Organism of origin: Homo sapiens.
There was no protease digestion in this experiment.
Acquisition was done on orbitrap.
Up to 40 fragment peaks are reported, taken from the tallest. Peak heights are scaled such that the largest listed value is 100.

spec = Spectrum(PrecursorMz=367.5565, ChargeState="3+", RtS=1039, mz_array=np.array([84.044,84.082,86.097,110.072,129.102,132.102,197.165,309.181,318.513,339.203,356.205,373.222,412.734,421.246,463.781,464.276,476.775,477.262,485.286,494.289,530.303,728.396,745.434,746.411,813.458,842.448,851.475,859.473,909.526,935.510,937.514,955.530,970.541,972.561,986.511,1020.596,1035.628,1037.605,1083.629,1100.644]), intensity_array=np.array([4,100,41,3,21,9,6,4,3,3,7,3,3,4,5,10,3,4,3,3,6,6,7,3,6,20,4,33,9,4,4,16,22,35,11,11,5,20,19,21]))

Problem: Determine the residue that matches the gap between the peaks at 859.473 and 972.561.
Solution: The residue mass of leucine or isoleucine (L/I) is 113.084, which matches the gap of 113.088.

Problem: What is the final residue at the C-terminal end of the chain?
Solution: Leucine or isoleucine [L/I].

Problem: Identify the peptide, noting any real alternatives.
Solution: KLNSKRNQL
Chance of being right: 99%

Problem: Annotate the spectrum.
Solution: 132.10 y1+, 530.30 y4+, 745.43 y6+, 373.22 y6++, 859.47 y7+, 972.56 y8+, 421.25 b7++, 485.29 b8++, 728.40 y6-NH3+, 842.45 y7-NH3+, 955.53 y8-NH3+, 339.20 b3-NH3+, 412.73 b7-NH3++, 476.78 b8-NH3++, 84.04 imm Q-NH3, 84.08 imm K-NH3, 86.10 imm L/I

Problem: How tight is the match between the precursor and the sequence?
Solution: The m/z calculates to 367.5560, so the error is +1.3 ppm.

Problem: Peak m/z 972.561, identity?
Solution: m/z 972.561 = y8+; the last 8 residues (LNSKRNQL), charge 1+.